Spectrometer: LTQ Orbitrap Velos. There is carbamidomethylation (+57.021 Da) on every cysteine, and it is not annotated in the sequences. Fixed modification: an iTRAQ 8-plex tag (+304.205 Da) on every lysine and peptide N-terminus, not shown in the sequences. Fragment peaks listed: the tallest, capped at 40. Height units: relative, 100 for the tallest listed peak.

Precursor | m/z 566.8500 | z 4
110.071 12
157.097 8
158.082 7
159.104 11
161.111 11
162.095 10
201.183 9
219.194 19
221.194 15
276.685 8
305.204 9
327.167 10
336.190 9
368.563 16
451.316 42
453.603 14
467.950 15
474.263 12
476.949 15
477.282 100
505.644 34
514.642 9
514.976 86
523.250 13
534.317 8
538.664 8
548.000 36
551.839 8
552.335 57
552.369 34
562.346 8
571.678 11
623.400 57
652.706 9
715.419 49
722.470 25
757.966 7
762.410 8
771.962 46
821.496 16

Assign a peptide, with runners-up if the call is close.
#1 TQHKPTGAIVATK (confidence 99%)

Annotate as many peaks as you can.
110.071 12 immonium H
157.097 8 ?
158.082 7 ?
159.104 11 ?
161.111 11 ?
162.095 10 ?
201.183 9 ?
219.194 19 ?
221.194 15 ?
276.685 8 y2^2+
305.204 9 ?
327.167 10 internal PTGA
336.190 9 b3^2+
368.563 16 b4^3+
451.316 42 y1
453.603 14 b7^3+
467.950 15 ?
474.263 12 ?
476.949 15 ?
477.282 100 b8^3+
505.644 34 ?
514.642 9 ?
514.976 86 b9^3+
523.250 13 ?
534.317 8 b2
538.664 8 ?
548.000 36 b10^3+
551.839 8 ?
552.335 57 b4^2+
552.369 34 y2
562.346 8 p-18^4+
571.678 11 b11^3+
623.400 57 y3
652.706 9 ?
715.419 49 b8^2+
722.470 25 y4
757.966 7 ?
762.410 8 ?
771.962 46 b9^2+
821.496 16 b10^2+

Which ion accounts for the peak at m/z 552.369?
The peak at m/z 552.369 is assigned to y2, which represents the last 2 residues (TK), charge 1+.